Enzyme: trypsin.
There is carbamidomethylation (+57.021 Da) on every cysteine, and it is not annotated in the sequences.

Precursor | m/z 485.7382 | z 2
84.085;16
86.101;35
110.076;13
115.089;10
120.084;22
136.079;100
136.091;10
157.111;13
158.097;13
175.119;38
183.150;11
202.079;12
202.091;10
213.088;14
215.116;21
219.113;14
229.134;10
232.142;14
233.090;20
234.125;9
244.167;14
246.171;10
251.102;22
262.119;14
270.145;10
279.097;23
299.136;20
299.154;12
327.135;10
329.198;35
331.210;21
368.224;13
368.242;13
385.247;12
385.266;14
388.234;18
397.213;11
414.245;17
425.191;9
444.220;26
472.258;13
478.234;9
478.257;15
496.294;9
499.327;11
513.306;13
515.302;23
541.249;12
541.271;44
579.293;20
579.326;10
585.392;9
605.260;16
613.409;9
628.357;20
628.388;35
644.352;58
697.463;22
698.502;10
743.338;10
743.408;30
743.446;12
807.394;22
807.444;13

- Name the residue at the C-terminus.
  Arginine [R].

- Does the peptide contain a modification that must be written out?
  Affirmative: oxidation on M5.

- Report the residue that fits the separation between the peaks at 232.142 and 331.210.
  A residue mass of 99.068, that of valine (V), matches the observed gap of 99.068.

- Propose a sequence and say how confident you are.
  YDLTM(+15.99)VGR (near certain, 99%)

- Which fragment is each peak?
  175.119: y1+
215.116: y2-NH3+
232.142: y2+
251.102: a2+
279.097: b2+
331.210: y3+
414.245: y4-CH4SO+
579.293: y5+
743.408: y7-CH4SO+
807.394: y7+

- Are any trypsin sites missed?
  None present.